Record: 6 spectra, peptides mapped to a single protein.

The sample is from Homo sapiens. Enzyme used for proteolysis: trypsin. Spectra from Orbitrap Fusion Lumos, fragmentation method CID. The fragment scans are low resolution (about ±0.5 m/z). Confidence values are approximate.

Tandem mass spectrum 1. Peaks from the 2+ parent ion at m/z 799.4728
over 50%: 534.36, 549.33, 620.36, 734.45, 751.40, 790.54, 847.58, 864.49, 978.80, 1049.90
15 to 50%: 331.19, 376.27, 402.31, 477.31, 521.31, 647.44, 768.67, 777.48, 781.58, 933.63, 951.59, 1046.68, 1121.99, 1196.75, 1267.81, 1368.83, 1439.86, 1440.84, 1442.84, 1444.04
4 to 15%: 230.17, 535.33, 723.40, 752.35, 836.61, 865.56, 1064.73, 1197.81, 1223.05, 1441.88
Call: [TMT6plex]-TAFAMLSLGTK[TMT6plex]
Certainty: 0.99
Peaks accounted for: 376.27 [y1] | 477.31 [y2] | 534.36 [y3] | 647.44 [y4] | 734.45 [y5] | 847.58 [y6] | 1196.75 [y9] | 1267.81 [y10] | 331.19 [b1] | 402.31 [b2] | 549.33 [b3] | 620.36 [b4] | 751.40 [b5] | 864.49 [b6] | 951.59 [b7] | 1064.73 [b8] | 933.63 [b7-H2O] | 1046.68 [b8-H2O] | 521.31 [a3] | 723.40 [a5] | 790.54 [precursor-H2O^2+] | 535.33 [y3 isotope] | 752.35 [b5 isotope] | 865.56 [b6 isotope] | 1197.81 [y9 isotope]

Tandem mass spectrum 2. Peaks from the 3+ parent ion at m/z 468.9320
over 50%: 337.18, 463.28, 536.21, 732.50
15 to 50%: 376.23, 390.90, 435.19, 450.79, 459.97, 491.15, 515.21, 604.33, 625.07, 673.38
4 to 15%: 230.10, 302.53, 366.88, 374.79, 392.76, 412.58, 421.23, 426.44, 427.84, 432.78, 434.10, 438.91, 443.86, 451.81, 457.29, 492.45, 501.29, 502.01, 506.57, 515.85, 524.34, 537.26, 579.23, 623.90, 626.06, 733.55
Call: [TMT6plex]-FNIQHC[Carbamidomethyl]K[TMT6plex]
Certainty: 0.98
Peaks accounted for: 376.23 [y1] | 536.21 [y2] | 673.38 [y3] | 337.18 [y3^2+] | 491.15 [b2] | 604.33 [b3] | 732.50 [b4] | 366.88 [b4^2+] | 435.19 [b5^2+] | 426.44 [b5-H2O^2+] | 515.21 [b6^2+ or y6^2+] | 537.26 [y2 isotope] | 733.55 [b4 isotope]

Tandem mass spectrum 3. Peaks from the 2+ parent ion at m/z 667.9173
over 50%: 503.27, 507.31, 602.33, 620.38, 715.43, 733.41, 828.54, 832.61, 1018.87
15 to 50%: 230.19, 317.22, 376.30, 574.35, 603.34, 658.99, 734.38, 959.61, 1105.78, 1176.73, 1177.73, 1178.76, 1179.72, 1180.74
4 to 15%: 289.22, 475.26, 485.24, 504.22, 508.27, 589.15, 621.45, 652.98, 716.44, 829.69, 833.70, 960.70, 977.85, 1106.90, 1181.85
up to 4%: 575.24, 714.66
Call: [TMT6plex]-SWVLLMK[TMT6plex]
Certainty: 0.99
Peaks accounted for: 376.30 [y1] | 507.31 [y2] | 620.38 [y3] | 733.41 [y4] | 832.61 [y5] | 317.22 [b1] | 503.27 [b2] | 602.33 [b3] | 715.43 [b4] | 828.54 [b5] | 959.61 [b6] | 485.24 [b2-H2O] | 289.22 [a1] | 475.26 [a2] | 574.35 [a3] | 658.99 [precursor-H2O^2+] | 504.22 [b2 isotope] | 508.27 [y2 isotope] | 621.45 [y3 isotope] | 734.38 [y4 isotope] | 829.69 [b5 isotope] | 833.70 [y5 isotope] | 960.70 [b6 isotope]

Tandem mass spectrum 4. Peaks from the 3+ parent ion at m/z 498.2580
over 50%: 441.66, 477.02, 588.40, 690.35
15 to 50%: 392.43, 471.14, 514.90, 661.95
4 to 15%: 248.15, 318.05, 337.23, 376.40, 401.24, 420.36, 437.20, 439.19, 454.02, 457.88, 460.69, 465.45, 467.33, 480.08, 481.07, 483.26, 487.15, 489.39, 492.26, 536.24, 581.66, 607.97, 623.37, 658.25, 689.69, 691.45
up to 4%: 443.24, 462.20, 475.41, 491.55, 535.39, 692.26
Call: LGM[Oxidation]FNIQHC[Carbamidomethyl]K[TMT6plex]
Certainty: 0.99
Peaks accounted for: 376.40 [y1] | 536.24 [y2] | 401.24 [y4^2+] | 457.88 [y5^2+] | 514.90 [y6^2+] | 588.40 [y7^2+] | 661.95 [y8^2+] | 441.66 [y8^3+] | 690.35 [y9^2+] | 460.69 [y9^3+] | 318.05 [b3] | 465.45 [b4]

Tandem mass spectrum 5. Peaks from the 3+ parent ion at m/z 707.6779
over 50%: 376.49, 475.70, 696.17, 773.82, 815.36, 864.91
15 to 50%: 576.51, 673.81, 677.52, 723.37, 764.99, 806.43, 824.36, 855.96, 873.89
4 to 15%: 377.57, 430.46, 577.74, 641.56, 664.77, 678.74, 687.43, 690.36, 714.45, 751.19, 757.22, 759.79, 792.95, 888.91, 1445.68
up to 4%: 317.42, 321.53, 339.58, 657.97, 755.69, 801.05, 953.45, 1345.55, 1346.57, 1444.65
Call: DTEEEDFHVDQVTTVK[TMT6plex]
Certainty: 0.99
Peaks accounted for: 376.49 [y1] | 475.70 [y2] | 576.51 [y3] | 677.52 [y4] | 339.58 [y4^2+] | 759.79 [y11^2+] | 888.91 [y13^2+] | 953.45 [y14^2+] | 1345.55 [b11] | 1444.65 [b12] | 377.57 [y1 isotope]

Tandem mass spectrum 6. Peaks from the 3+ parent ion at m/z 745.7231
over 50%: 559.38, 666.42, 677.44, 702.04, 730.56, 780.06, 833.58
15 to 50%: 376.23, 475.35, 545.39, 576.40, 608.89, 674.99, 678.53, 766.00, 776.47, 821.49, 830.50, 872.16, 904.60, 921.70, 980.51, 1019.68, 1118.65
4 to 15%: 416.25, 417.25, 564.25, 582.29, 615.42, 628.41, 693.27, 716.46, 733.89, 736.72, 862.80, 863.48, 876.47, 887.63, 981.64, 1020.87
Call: [TMT6plex]-TEEEDFHVDQVTTVK[TMT6plex]
Certainty: 0.99
Peaks accounted for: 376.23 [y1] | 475.35 [y2] | 576.40 [y3] | 677.44 [y4] | 776.47 [y5] | 904.60 [y6] | 1019.68 [y7] | 1118.65 [y8] | 628.41 [y9^2+] | 702.04 [y10^2+] | 980.51 [b6] | 559.38 [b7^2+] | 608.89 [b8^2+] | 666.42 [b9^2+] | 730.56 [b10^2+] | 780.06 [b11^2+] | 830.50 [b12^2+] | 887.63 [y6-NH3] | 821.49 [b12-H2O^2+] | 872.16 [b13-H2O^2+] | 678.53 [y4 isotope] | 981.64 [b6 isotope] | 1020.87 [y7 isotope]

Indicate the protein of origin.
Alpha-1-antitrypsin (SERPINA1, P01009).

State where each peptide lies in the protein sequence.
TAFAMLSLGTK (83-93), DTEEEDFHVDQVTTVK (226-241), TEEEDFHVDQVTTVK (227-241), LGMFNIQHCK (248-257), FNIQHCK (251-257), SWVLLMK (261-267).

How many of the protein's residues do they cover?
11% (44 of 418 residues).